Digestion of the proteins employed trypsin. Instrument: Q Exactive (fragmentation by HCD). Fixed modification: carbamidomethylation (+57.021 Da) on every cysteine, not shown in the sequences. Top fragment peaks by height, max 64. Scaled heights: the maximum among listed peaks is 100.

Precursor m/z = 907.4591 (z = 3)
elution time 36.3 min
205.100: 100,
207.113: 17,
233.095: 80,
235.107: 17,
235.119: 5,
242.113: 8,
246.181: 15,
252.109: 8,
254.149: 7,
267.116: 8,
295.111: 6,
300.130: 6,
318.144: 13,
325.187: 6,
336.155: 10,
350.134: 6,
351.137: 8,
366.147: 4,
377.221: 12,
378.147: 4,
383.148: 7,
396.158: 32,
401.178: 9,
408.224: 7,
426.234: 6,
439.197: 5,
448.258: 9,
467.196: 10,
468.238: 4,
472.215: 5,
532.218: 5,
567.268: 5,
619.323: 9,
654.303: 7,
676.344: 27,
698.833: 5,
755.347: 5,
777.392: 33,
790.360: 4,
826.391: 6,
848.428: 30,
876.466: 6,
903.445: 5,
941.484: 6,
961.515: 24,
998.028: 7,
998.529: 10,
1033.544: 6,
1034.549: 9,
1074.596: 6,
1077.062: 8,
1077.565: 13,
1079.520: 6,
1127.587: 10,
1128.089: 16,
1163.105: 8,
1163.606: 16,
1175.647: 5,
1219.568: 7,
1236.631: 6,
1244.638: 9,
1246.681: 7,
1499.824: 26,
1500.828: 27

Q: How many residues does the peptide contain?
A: The peptide is 27 residues long.

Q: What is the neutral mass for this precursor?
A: Evaluating 3 × (m/z − 1.00728) gives 2719.355 Da.

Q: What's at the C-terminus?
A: Lysine, K.

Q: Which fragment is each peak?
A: 246.181 (y(2) +VK), 377.221 (y(3) +M), 448.258 (y(4) +A), 619.323 (y(6) +GN), 676.344 (y(7) +G), 777.392 (y(8) +T), 848.428 (y(9) +A), 961.515 (y(10) +L), 1074.596 (y(11) +I), 1175.647 (y(12) +T), 1246.681 (y(13) +A), 1499.824 (y(16) +PGV), 941.484 (y(19)^2 +MNH), 998.028 (y(20)^2 +L), 1033.544 (y(21)^2 +A), 1077.062 (y(22)^2 +S), 1127.587 (y(23)^2 +T), 1163.105 (y(24)^2 +A), 1244.638 (y(25)^2 +Y), 233.095 (b(2) +TM), 396.158 (b(3) +Y), 467.196 (b(4) +A), 378.147 (b(3)-H2O), 205.100 (a(2)), 439.197 (a(4)), 207.113 (internal-YA-CO), 235.107 (internal-YA), 235.119 (internal-HP), 252.109 (internal-NH), 254.149 (internal-PGV), 267.116 (internal-MY-CO), 295.111 (internal-MY), 300.130 (internal-GGNA), 318.144 (internal-YAT-H2O), 325.187 (internal-PGVA), 336.155 (internal-YAT), 366.147 (internal-MYA), 383.148 (internal-MNH), 426.234 (internal-PGVAT), 998.529 (y(20)^2 M+1), 1077.565 (y(22)^2 M+1), 1128.089 (y(23)^2 M+1), 1163.606 (y(24)^2 M+1), 1500.828 (y(16) M+1)

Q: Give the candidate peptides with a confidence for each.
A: TMYATSALMNHPGVATILATGGNAMVK
Estimated confidence: 0.99
Competing matches: -

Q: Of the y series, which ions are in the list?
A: y2, y3, y4, y6, y7, y8, y9, y10, y11, y12, y13, y16, y19, y20, y21, y22, y23, y24 and y25.

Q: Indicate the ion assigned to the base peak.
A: The ion a(2) accounts for m/z 205.100: the first 2 residues (TM), charge 1+, minus CO.

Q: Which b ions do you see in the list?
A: b2, b3 and b4.

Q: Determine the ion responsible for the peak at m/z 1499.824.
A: m/z 1499.824, ion y(16), the last 16 residues (PGVATILATGGNAMVK), charge 1+.